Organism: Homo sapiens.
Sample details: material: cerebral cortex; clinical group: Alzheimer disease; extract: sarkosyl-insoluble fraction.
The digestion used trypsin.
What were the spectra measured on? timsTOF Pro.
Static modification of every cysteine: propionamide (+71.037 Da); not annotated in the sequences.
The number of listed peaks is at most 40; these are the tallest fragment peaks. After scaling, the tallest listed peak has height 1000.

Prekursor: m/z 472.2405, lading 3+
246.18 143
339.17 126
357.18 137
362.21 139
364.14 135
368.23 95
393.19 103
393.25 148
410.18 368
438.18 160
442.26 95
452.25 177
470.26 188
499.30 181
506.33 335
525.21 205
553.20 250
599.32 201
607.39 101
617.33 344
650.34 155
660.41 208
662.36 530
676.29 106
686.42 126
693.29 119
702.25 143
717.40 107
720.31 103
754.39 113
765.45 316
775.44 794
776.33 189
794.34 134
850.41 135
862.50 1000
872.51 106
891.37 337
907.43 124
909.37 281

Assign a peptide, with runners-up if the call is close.
N(deam)GDQHPSATLFVK [very high]

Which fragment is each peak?
246.18 is y_2, 357.18 is int PSAT, 362.21 is int TLF, 393.25 is y_3, 438.18 is int GDQH, 470.26 is int PSATL, 506.33 is y_4, 525.21 is a_5, 553.20 is b_5, 607.39 is y_5, 617.33 is int PSATLF, 650.34 is y_12^2+, 660.41 is y_6-18, 765.45 is y_7, 862.50 is y_8, 891.37 is b_9-18, 909.37 is b_9

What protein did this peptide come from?
1-phosphatidylinositol 4,5-bisphosphate phosphodiesterase delta-1 (PLCD1, P51178), residues 739 to 751.

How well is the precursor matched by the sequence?
Taking 472.2369 as the calculated m/z, the error equals +7.6 ppm.

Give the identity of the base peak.
That's y_8 at m/z 862.50, in other words the last 8 residues (PSATLFVK), charge 1+.

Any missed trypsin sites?
None were missed.